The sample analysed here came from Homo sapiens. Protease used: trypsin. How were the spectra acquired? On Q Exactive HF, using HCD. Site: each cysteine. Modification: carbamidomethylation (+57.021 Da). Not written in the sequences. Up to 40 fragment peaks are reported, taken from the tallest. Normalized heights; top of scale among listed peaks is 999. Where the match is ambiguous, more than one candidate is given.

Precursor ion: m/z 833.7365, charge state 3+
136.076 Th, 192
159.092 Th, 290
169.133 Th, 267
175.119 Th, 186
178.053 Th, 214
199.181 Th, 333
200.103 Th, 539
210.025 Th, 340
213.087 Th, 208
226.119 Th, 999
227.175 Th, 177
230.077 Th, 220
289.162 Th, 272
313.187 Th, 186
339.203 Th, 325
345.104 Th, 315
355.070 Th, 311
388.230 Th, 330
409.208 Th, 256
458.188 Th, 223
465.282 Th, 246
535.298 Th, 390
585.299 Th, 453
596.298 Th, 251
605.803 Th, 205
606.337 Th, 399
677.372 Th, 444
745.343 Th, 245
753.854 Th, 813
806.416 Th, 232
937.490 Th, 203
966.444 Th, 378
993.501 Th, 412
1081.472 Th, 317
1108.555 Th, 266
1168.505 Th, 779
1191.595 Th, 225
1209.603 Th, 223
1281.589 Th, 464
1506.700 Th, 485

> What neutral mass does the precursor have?
2498.188 Da [(m/z − 1.00728) × 3].

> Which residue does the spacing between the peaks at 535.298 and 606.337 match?
Peak-to-peak difference 71.039; matches alanine (A), residue mass 71.037.

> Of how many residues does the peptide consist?
It has 23 residues.

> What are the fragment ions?
y1+ +R 175.119, y2+ +N 289.162, y3+ +V 388.230, y4+ +F 535.298, y5+ +A 606.337, y6+ +A 677.372, y7+ +E 806.416, y8+ +C 966.444, y9+ +D 1081.472, y10+ +S 1168.505, y11+ +L 1281.589, y13+ +PQ 1506.700, y13++ 753.854, b2+ +AQ 200.103, b3+ +L 313.187, b6+ +SGQ 585.299, b10+ 993.501, y13-NH3++ 745.343, internal PD 213.087, internal QP 226.119, internal PQL 339.203, internal PDPV 409.208

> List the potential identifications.
AQLSGQPDPVPQLSDCEAAFVNR, 99%

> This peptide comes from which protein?
Probable inactive 1-aminocyclopropane-1-carboxylate synthase-like protein 2 (ACCSL, Q4AC99), residues 111 to 133.

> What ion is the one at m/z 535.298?
m/z 535.298 is labelled y4+, which refers to the last 4 residues (FVNR), charge 1+.

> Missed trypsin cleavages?
No, none.

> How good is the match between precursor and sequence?
The calculated value is m/z 833.7359, and the resulting error is +0.7 ppm.